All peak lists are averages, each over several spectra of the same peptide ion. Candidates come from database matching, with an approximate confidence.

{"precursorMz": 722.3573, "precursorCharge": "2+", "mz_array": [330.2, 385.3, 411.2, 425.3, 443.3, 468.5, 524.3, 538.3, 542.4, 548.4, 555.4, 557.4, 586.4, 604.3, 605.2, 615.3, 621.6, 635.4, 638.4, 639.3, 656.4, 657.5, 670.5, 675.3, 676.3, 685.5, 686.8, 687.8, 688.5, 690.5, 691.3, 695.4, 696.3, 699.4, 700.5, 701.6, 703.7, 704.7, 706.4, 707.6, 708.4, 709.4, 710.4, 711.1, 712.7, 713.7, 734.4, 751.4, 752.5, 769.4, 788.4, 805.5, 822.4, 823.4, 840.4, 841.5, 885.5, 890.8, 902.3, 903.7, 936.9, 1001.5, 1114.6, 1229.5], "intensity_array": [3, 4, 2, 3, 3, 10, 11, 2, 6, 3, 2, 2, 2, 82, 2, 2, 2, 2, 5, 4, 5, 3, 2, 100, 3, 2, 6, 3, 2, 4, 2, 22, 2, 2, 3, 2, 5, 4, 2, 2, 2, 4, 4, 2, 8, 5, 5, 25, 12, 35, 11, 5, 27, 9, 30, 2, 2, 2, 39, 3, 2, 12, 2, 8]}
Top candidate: E(pyro)TDDVNIAQNKSK - highly likely
Molecular formula: C59H98N18O24
Explained intensity: 68%
Cleavages seen: 5 of 12
Assignments:
  524.3 b5-H2O
  604.3 y5
  605.2 y5+i
  656.4 b6
  675.3 y6
  676.3 y6+i
  751.4 b7-H2O
  752.5 b7-H2O+i
  769.4 b7
  788.4 y7
  822.4 b8-H2O
  840.4 b8
  841.5 b8+i
  902.3 y8
  1001.5 y9

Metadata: Taxon: Schizosaccharomyces pombe. Precursor fragmentation: CID. MS2 resolution: low (0.5 m/z tolerance).